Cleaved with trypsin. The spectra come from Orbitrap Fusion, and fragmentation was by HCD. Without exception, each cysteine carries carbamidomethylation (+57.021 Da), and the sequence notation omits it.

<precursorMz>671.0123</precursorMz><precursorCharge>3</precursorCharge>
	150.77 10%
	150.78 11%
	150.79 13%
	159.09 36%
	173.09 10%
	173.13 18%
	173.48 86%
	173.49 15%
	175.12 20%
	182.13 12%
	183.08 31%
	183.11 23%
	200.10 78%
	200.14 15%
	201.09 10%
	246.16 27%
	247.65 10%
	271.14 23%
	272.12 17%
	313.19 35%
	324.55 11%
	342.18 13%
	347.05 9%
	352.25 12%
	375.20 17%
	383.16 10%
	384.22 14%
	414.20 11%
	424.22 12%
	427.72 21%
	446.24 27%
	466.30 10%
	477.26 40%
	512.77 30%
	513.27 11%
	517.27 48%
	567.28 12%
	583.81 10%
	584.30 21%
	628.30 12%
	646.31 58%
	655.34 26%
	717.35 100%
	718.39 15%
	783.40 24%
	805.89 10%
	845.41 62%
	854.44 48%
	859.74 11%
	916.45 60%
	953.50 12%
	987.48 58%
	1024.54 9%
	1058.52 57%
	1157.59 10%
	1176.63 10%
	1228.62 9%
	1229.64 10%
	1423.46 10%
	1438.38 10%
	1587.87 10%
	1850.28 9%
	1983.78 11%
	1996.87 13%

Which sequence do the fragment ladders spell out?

The precursor, m/z 671.0123 with charge state 3+, has neutral mass 2010.015 Da.

y ions, from the C-terminus, starting at water plus a proton (19.018):
y1 175.12: +156.10 = R
y2 246.16: +71.04 = A
y3 375.20: +129.04 = E
y4 446.24: +71.04 = A
y5 517.27: +71.03 = A
y6 646.31: +129.04 = E
y7 717.35: +71.04 = A
y8 845.41: +128.06 = Q
y9 916.45: +71.04 = A
y10 987.48: +71.03 = A
y11 1058.52: +71.04 = A
y12 1157.59: +99.07 = V
y13 1228.62: +71.03 = A
Whole peptide (MH+) minus the last y ion: 782.40 = a gap that this step does not resolve

Take a proton (1.007) as the start and read the b series from the N-terminus:
b2 200.10: +199.09 = possibly A + Q (order not shown)
b3 313.19: +113.09 = L/I
b4 384.22: +71.03 = A
b5 513.27: +129.05 = E
b6 584.30: +71.03 = A
b7 655.34: +71.04 = A
b8 783.40: +128.06 = Q
b9 854.44: +71.04 = A
b10 953.50: +99.06 = V
b11 1024.54: +71.04 = A

Sequence with mass gaps: <199.09>LAEAAQAVAAAQAEAAEAR. Leu and Ile weigh the same, so both are written L.

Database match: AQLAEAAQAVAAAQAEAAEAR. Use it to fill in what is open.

The gap of 199.09 is AQ, calculated 199.096.
The whole peptide comes to 2010.013 Da, against 2010.015 measured.

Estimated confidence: 99%
Labelled peaks: 717.35 = y_7, 200.10 = b_2, 845.41 = y_8, 916.45 = y_9, 987.48 = y_10, 646.31 = y_6, 1058.52 = y_11, 517.27 = y_5, 854.44 = b_9, 313.19 = b_3, 183.08 = b_2-NH3, 446.24 = y_4, 246.16 = y_2, 655.34 = b_7, 783.40 = b_8, 271.14 = int(AAQ), 584.30 = b_6, 175.12 = y_1, 272.12 = int(AEA), 375.20 = y_3, 384.22 = b_4, 342.18 = int(AAQA), 567.28 = b_6-NH3, 953.50 = b_10, 628.30 = y_6-H2O, 513.27 = b_5, 414.20 = y_8-H2O 2+, 201.09 = int(AE), 173.09 = int(AE-CO), 805.89 = y_17-NH3 2+, 1157.59 = y_12, 1229.64 = y_13 13C, 1024.54 = b_11, 1228.62 = y_13